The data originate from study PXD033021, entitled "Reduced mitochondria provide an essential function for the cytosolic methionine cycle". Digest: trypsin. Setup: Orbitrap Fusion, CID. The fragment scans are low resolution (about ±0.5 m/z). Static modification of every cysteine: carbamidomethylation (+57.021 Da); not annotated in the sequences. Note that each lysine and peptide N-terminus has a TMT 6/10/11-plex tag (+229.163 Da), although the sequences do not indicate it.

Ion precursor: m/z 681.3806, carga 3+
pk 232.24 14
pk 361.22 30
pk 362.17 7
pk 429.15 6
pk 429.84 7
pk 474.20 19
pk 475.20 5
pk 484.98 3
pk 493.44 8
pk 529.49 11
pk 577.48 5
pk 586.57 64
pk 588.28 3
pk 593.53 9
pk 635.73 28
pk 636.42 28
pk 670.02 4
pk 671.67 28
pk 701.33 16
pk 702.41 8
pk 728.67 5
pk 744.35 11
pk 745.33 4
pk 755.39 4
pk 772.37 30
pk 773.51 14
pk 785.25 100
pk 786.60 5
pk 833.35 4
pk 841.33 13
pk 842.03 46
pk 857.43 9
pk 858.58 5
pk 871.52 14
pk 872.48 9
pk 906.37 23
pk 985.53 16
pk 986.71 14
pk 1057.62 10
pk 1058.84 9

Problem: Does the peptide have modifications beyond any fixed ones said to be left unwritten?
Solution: No, none to report.

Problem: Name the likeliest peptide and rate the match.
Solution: LATDNIQWVANILEGR (confidence 99%)

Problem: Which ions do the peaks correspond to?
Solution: b12^2 (785.25), b8^2 (586.57), y3 (361.22), y7 (772.37), b9^2 (635.73), b10^2 (671.67), b14^2 (906.37), y4 (474.20), y6 (701.33), b7 (985.53), y2 (232.24), y8 (871.52), y7 13C (773.51), b13^2 or y15-H2O^2 (841.33), b5 (744.35), y9^2 (529.49), y9 (1057.62), y10^2 (593.53), y8 13C (872.48), b6 (857.43), y6 13C (702.41), b7^2 (493.44), y3 13C (362.17), b6 13C (858.58), y4 13C (475.20), b8-H2O^2 (577.48), b5 13C (745.33)